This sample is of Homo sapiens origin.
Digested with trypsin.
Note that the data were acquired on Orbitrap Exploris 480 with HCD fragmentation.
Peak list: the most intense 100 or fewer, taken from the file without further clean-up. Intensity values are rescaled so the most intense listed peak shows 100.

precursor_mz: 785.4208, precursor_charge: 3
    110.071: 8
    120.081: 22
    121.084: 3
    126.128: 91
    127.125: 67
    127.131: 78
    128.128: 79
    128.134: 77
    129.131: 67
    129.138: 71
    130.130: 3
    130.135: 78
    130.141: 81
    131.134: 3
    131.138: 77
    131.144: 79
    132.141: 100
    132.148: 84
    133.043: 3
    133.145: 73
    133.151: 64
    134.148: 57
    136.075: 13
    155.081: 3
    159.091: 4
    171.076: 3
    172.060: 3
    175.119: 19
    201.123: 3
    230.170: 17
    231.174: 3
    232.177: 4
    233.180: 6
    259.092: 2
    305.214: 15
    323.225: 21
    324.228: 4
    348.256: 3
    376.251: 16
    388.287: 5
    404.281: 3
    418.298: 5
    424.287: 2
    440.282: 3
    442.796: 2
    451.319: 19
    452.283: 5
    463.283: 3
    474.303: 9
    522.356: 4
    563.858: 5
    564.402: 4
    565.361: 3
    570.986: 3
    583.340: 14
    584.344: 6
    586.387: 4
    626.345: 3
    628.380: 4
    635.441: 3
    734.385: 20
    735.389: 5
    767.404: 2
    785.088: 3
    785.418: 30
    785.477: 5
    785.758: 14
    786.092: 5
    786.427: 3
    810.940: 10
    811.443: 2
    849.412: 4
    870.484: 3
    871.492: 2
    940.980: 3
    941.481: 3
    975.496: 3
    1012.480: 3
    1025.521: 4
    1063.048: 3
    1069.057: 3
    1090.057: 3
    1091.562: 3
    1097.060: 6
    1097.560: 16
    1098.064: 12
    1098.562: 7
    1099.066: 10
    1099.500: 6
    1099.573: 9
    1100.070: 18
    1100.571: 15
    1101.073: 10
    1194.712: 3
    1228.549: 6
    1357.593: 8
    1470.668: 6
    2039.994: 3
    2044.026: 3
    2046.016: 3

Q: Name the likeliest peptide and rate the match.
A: [TMTpro]-FK[TMTpro]LEESYDMESVLR
Posterior probability: 99%

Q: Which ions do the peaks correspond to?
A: {"120.081": "imm F", "121.084": "imm F iso1", "126.128": "tag reporter", "127.125": "tag reporter", "127.131": "tag reporter", "128.128": "tag reporter", "128.134": "tag reporter", "129.131": "tag reporter", "129.138": "tag reporter", "130.130": "tag reporter", "130.135": "tag reporter", "130.141": "tag reporter", "131.134": "tag reporter", "131.138": "tag reporter", "131.144": "tag reporter", "132.141": "tag reporter", "132.148": "tag reporter", "133.145": "tag reporter", "133.151": "tag reporter", "134.148": "tag reporter", "136.075": "imm Y", "175.119": "y1", "305.214": "whole tag", "424.287": "a1", "442.796": "b2++", "452.283": "b1", "474.303": "y4", "563.858": "b4++", "628.380": "b5++", "734.385": "y6", "735.389": "y6 iso1", "785.418": "p+++", "785.758": "p+++ iso1", "786.092": "p+++ iso2", "786.427": "p+++ iso3", "810.940": "b8++", "811.443": "b8++ iso1", "849.412": "y7", "940.980": "b10++", "941.481": "b10++ iso1", "975.496": "b11-H2O++", "1012.480": "y8", "1025.521": "b12-NH3++", "1099.500": "y9", "1228.549": "y10", "1357.593": "y11", "1470.668": "y12"}

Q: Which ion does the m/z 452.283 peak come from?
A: m/z 452.283 corresponds to b1, i.e. the first residue (F), charge 1+.

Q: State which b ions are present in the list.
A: b1, b2, b4, b5, b8 and b10.

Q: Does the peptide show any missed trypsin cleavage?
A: 1: after K2.